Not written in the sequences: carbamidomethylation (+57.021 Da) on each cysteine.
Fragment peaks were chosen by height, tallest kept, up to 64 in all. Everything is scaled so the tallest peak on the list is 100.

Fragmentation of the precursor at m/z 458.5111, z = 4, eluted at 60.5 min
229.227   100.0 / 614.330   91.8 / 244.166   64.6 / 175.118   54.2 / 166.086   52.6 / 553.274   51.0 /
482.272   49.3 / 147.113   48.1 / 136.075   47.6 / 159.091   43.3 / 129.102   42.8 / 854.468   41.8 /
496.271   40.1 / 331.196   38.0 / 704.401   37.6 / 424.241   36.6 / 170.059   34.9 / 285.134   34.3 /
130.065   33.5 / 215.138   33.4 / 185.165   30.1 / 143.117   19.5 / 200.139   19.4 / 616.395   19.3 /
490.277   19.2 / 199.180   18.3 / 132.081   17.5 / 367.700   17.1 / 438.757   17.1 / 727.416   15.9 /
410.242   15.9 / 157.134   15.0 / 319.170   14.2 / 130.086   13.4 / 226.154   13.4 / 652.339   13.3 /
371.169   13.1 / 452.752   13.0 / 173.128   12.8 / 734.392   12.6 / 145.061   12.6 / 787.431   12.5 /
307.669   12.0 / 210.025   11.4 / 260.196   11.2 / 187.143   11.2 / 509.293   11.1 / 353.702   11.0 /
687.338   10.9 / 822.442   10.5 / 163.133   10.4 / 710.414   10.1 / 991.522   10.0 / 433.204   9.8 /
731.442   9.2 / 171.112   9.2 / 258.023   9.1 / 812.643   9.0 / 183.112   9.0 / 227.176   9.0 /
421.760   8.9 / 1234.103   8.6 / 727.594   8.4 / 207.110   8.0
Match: SGITERPLHILPWSPK (99%)
Modifications: none
Formula: C85H135N23O22
Calculated mass: 1830.0152 Da
Precursor error: +0.0 ppm
Share of listed intensity explained: 33%
Bond coverage: 9 of 15
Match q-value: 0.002
Precursor neutral mass: 1830.015 Da
Assignments:
229.227   100.0 ? / 614.330   91.8 y5+ / 244.166   64.6 y2+ / 175.118   54.2 ? / 166.086   52.6 ? / 553.274   51.0 ? /
482.272   49.3 ? / 147.113   48.1 y1+ / 136.075   47.6 ? / 159.091   43.3 immonium W / 129.102   42.8 y1-H2O+ / 854.468   41.8 b8+ /
496.271   40.1 b9++ / 331.196   38.0 y3+ / 704.401   37.6 ? / 424.241   36.6 ? / 170.059   34.9 ? / 285.134   34.3 ? /
130.065   33.5 ? / 215.138   33.4 ? / 185.165   30.1 ? / 143.117   19.5 ? / 200.139   19.4 ? / 616.395   19.3 ? /
490.277   19.2 ? / 199.180   18.3 ? / 132.081   17.5 ? / 367.700   17.1 ? / 438.757   17.1 ? / 727.416   15.9 y6+ /
410.242   15.9 ? / 157.134   15.0 ? / 319.170   14.2 ? / 130.086   13.4 y1-NH3+ / 226.154   13.4 y2-H2O+ / 652.339   13.3 ? /
371.169   13.1 internal PWS / 452.752   13.0 ? / 173.128   12.8 ? / 734.392   12.6 ? / 145.061   12.6 b2+ / 787.431   12.5 y13++ /
307.669   12.0 y5++ / 210.025   11.4 ? / 260.196   11.2 ? / 187.143   11.2 ? / 509.293   11.1 ? / 353.702   11.0 ? /
687.338   10.9 ? / 822.442   10.5 ? / 163.133   10.4 ? / 710.414   10.1 ? / 991.522   10.0 b9+ / 433.204   9.8 ? /
731.442   9.2 ? / 171.112   9.2 ? / 258.023   9.1 ? / 812.643   9.0 ? / 183.112   9.0 ? / 227.176   9.0 ? /
421.760   8.9 ? / 1234.103   8.6 ? / 727.594   8.4 ? / 207.110   8.0 ?

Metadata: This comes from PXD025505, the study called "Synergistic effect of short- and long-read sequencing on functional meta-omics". Sample conditions: organism: human gut metagenome; material: feces; clinical group: healthy; extract: protein fraction from sequential DNA/RNA/protein extraction, in-gel tryptic digest. Enzymatic digestion was performed using trypsin. The instrument in this experiment was Q Exactive HF.